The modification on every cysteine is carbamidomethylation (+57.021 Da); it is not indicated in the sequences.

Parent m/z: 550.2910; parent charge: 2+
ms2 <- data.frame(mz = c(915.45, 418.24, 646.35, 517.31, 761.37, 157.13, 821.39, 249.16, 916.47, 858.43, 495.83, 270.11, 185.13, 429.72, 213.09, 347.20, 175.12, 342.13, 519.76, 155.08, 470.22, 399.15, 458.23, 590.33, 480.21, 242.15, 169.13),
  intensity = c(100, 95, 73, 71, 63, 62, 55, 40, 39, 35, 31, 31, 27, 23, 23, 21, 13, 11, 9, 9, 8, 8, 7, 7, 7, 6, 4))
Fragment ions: y9 at 915.45, y4 at 418.24, y6 at 646.35, y5 at 517.31, y7 at 761.37, a2 at 157.13, y8 at 858.43, GPD internal at 270.11, b2 at 185.13, y8(2+) at 429.72, PD internal at 213.09, y3 at 347.20, y1 at 175.12, PDE internal at 342.13, GP internal at 155.08, GPDE internal at 399.15, y9(2+) at 458.23, b3 at 242.15
Best candidate: ALGPDEVAATR
Assignment confidence: 99%
PTMs: none | Formula: C46H78N14O17 | Calculated monoisotopic mass: 1098.5669 Da | Mass error: +0.5 ppm | Intensity explained: 77% | Precursor neutral mass: 1098.567 Da | Cleavage: one end was not made by the enzyme

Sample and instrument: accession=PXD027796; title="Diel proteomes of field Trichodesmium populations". Sample details: organism: Trichodesmium; material: colonies of mixed morphology; setting: open ocean surface, subtropical Atlantic; extract: SDS protein extract, tryptic digest. The protease used was trypsin. Instrument = Q Exactive HF.